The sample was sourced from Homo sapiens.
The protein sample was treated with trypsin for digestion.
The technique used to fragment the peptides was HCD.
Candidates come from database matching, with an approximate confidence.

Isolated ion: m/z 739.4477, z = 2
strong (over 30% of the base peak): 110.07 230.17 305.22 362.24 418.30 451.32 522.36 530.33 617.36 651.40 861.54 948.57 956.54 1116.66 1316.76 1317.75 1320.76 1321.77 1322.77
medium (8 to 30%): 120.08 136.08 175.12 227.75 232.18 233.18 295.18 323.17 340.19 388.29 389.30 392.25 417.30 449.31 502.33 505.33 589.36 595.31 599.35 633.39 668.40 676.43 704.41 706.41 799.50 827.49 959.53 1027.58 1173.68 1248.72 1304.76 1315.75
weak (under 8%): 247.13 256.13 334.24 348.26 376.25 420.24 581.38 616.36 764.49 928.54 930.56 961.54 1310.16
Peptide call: (+304.21)-GPASPLEAK(+304.21)
Assignment confidence: 0.99
Other contenders: none
Monoisotopic mass: 1476.8797 Da | Precursor error: +0.8 ppm | Explained intensity: 53% | Protein match: Intraflagellar transport protein 88 homolog (IFT88, Q13099) | Location: 121-129 | Protein's organism: Homo sapiens
Interpreted peaks:
ion	m/z
internal-PAS	256.13
intact tag	305.22
a1	334.24
internal-PLE	340.19
b1	362.24
y1	451.32
a3	502.33
y2-NH3	505.33
y2	522.36
b3	530.33
a4	589.36
internal-PASPLE	595.31
b4-H2O	599.35
b4	617.36
y3-H2O	633.39
y3	651.40
y4	764.49
a6	799.50
b6	827.49
y5	861.54
a7	928.54
y6-H2O	930.56
y6	948.57
b7	956.54
b8	1027.58
y8	1116.66